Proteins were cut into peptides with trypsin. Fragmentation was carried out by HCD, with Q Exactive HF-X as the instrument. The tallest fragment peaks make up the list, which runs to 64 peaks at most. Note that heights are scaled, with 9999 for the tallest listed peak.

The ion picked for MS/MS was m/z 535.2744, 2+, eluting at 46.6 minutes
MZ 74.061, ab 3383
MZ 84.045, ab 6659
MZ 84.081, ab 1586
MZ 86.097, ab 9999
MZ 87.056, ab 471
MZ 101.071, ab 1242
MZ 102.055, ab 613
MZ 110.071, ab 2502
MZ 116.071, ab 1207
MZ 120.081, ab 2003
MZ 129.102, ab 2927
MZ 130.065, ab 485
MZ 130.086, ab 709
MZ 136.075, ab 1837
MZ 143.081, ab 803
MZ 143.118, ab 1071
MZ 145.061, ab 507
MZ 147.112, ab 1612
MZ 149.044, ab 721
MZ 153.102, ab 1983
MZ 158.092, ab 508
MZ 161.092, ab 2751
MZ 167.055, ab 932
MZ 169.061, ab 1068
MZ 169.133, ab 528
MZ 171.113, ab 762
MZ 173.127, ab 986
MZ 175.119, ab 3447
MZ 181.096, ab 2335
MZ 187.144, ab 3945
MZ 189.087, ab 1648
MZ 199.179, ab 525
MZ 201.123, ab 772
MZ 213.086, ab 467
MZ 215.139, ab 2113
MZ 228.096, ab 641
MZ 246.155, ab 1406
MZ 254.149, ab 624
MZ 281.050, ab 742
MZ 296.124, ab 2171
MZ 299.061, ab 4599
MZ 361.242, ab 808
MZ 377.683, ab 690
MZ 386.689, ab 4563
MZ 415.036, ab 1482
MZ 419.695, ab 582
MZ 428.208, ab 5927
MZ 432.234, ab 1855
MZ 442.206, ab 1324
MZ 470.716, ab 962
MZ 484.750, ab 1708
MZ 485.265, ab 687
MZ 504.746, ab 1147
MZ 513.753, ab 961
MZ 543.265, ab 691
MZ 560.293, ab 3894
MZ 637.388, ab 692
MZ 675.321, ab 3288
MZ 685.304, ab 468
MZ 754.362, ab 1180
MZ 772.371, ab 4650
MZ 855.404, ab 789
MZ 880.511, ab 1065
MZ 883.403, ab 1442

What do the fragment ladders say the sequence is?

A neutral mass of 1068.534 Da follows from the precursor at m/z 535.2744 with charge 2+.

y ions, from the C-terminus, starting at water plus a proton (19.018):
y1 175.119: +156.101 = R
y2 246.155: +71.036 = A
y3 432.234: +186.079 = W
y4 560.293: +128.059 = Q
y5 675.321: +115.028 = D
y6 772.371: +97.050 = P
y7 855.404: +83.033 = T(-18.01)
MH+ minus the last y ion: 214.14 = a gap consistent with L/I + T

The steps fix [214.14]T[-18.0106]PDQWAR, where a mass stands for residues that they leave open.

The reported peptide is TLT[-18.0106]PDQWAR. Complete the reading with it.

The gap of 214.14 is TL, calculated 214.132.
Calculated mass 1068.535 Da; observed 1068.534 Da.

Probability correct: 90%
Peak assignments:
  86.097 immonium L/I
  84.045 immonium Q-NH3
  428.208 y7++
  772.371 y6
  386.689 y6++
  187.144 a2
  560.293 y4
  175.119 y1
  74.061 a1
  675.321 y5
  181.096 internal-T[-18.0106]P
  296.124 internal-T[-18.0106]PD
  215.139 b2
  153.102 internal-T[-18.0106]P-CO
  432.234 y3
  484.750 y8++
  246.155 y2
  101.071 immonium Q
  754.362 y6-H2O
  855.404 y7
  543.265 y4-NH3
  377.683 y6-H2O++
  419.695 y7-NH3++
  158.092 y1-NH3
  213.086 internal-PD